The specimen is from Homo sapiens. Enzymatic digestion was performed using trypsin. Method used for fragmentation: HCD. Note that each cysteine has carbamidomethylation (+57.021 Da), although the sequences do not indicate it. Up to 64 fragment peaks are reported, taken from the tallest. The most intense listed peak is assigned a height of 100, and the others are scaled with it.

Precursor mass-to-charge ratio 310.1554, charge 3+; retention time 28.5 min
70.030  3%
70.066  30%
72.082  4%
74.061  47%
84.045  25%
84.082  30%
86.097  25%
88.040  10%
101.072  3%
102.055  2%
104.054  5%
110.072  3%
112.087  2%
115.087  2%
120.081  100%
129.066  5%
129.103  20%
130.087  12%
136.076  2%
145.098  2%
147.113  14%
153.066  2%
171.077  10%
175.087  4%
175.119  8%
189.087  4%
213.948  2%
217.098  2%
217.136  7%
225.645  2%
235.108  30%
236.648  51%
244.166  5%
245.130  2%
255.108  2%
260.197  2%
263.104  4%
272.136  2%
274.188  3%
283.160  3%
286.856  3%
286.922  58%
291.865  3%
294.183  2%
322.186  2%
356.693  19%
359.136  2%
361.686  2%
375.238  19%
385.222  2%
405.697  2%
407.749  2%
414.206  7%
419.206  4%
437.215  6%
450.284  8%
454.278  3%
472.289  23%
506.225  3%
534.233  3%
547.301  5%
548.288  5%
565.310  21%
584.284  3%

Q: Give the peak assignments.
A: y1 at 147.113 | y1 2+ at 74.061 | y2 at 294.183 | y3 at 450.284 | y3 2+ at 225.645 | y4 at 565.310 | y4 2+ at 283.160 | y5 2+ at 356.693 | y6 2+ at 414.206 | y1-H2O at 129.103 | y1-NH3 at 130.087 | y4-H2O at 547.301 | y4-NH3 at 548.288 | y6-NH3 2+ at 405.697 | a2 at 189.087 | FDR internal at 419.206 | DFDR internal at 534.233 | immonium K-NH3 at 84.082 | immonium D at 88.040 | immonium R-NH3 at 112.087 | immonium F at 120.081

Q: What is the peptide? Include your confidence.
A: {"TDFDRFK": "99%"}

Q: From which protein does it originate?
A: Large ribosomal subunit protein eL14 (RPL14, P50914), residues 105 to 111.

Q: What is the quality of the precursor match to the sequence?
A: Since the calculated m/z is 310.1556, the error works out to -0.7 ppm.